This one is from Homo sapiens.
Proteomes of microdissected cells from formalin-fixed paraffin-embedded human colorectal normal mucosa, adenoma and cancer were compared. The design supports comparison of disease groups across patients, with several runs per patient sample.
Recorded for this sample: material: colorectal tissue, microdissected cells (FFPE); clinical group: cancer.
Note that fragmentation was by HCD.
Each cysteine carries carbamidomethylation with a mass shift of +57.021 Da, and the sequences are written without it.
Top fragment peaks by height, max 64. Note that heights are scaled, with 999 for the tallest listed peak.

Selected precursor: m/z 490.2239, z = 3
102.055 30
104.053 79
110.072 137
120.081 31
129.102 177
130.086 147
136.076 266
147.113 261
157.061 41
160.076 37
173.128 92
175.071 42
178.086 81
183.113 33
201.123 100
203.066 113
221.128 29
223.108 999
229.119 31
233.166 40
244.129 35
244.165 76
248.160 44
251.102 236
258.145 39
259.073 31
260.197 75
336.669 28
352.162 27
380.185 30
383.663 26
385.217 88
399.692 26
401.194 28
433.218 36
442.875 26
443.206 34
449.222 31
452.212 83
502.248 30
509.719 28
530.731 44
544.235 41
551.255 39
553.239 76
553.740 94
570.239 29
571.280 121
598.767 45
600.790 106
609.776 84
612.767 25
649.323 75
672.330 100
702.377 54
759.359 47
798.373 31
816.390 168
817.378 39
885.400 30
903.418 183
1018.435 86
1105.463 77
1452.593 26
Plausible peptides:
1. SYLSDSGSTGEHTK: secure
PTMs: none
Molecular formula: C60H93N17O26
Calculated monoisotopic mass: 1467.6478 Da
Error: +1.4 ppm
Matched intensity: 76%
Taxon: Homo sapiens
Neutral mass: 1467.650 Da
Residues the ladder does not order: S1-Y2, G10-E11
Matched peaks: imm. E = 102.06; imm. H = 110.07; y_1-H2O = 129.10; y_1-NH3 = 130.09; imm. Y = 136.08; y_1 = 147.11; LS-CO internal = 173.13; SD-CO internal = 175.07; LS-H2O internal = 183.11; LS internal = 201.12; SD internal = 203.07; a_2 = 223.11; y_2 = 248.16; b_2 = 251.10; y_6^2 = 336.67; y_7^2 = 380.19; y_3 = 385.22; y_8-H2O^2 = 399.69; y_9-H2O^2 = 443.21; y_9^2 = 452.21; y_10^2 = 509.72; y_11-H2O^2 = 544.24; y_11^2 = 553.24; y_11^2 isotope = 553.74; y_5 = 571.28; y_12^2 = 609.78; y_6 = 672.33; y_7 = 759.36; y_8-H2O = 798.37; y_8 = 816.39; y_9-H2O = 885.40; y_9 = 903.42; y_10 = 1018.44; y_11 = 1105.46